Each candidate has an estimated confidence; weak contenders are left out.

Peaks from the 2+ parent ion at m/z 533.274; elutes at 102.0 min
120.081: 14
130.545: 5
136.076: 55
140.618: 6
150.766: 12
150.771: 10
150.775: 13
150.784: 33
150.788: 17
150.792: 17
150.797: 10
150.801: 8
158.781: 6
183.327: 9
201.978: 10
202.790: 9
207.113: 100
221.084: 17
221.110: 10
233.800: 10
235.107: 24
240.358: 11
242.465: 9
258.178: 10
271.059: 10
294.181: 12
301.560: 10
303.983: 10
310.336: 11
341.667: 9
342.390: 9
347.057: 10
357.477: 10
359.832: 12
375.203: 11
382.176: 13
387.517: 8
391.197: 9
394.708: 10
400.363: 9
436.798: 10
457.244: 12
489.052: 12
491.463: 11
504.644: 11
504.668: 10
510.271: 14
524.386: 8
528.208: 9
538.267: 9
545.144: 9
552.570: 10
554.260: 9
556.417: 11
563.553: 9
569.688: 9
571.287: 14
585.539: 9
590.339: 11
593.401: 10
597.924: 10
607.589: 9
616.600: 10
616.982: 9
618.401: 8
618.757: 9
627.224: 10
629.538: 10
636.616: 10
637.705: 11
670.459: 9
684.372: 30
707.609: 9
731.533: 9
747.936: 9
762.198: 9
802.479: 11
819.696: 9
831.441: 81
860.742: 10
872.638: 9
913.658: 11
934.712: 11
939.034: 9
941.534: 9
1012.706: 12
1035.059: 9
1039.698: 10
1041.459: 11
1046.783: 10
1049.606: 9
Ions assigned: 294.181 (y2+ +FK), 457.244 (y3+ +Y), 571.287 (y4+ +N), 684.372 (y5+ +L), 831.441 (y6+ +F), 235.107 (b2+ +AY), 382.176 (b3+ +F), 554.260 (y4-NH3+), 207.113 (a2+), 375.203 (internal-FLN), 391.197 (internal-LNY), 538.267 (internal-YFLN), 120.081 (immonium F), 136.076 (immonium Y)
Plausible peptides:
* AYFLNYFK (99%)
Modifications: none
Intensity explained: 33%
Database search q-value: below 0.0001
Source protein: Leucine aminopeptidase (CHLRE_13g585900v5, A0A2K3D0P6)
Protein positions: 457-464
Taxon: Chlamydomonas reinhardtii
Precursor neutral mass: 1064.533 Da

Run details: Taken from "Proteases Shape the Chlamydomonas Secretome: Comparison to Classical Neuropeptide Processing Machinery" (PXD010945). The material is from Chlamydomonas reinhardtii. Sample details: material: soluble secretome of mating gametes; extract: SDS-PAGE gel slice, tryptic digest. Protease for the digest: trypsin. Instrument: Orbitrap Fusion.